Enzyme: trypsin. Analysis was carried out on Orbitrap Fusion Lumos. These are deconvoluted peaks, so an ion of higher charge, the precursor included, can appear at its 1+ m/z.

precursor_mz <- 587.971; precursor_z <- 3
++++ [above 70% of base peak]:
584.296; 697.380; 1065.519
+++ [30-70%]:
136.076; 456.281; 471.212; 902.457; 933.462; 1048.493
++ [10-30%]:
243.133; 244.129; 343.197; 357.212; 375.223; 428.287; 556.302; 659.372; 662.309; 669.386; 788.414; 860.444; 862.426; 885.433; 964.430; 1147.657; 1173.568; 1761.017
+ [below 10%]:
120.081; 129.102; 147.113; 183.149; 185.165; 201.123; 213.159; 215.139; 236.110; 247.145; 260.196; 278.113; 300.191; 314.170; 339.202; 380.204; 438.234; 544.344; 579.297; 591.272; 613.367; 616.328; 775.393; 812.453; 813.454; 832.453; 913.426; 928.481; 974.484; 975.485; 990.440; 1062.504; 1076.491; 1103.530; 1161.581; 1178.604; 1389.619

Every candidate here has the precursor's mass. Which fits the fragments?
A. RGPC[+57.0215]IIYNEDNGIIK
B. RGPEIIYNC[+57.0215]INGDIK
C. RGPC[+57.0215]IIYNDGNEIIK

A: RGPC[+57.0215]IIYNEDNGIIK.

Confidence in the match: confident
Explained peaks: 129.102 is y1-H2O, 136.076 is Y immonium, 147.113 is y1, 236.110 is b4^2+, 260.196 is y2, 278.113 is YN internal, 471.212 is b4, 544.344 is y5, 556.302 is a5, 584.296 is b5, 659.372 is y6, 669.386 is a6, 697.380 is b6, 788.414 is y7, 832.453 is a7, 860.444 is b7, 885.433 is y8-NH3, 902.457 is y8, 974.484 is b8, 975.485 is b8 13C, 1048.493 is y9-NH3, 1065.519 is y9, 1103.530 is b9, 1161.581 is y10-NH3, 1178.604 is y10, 1389.619 is b12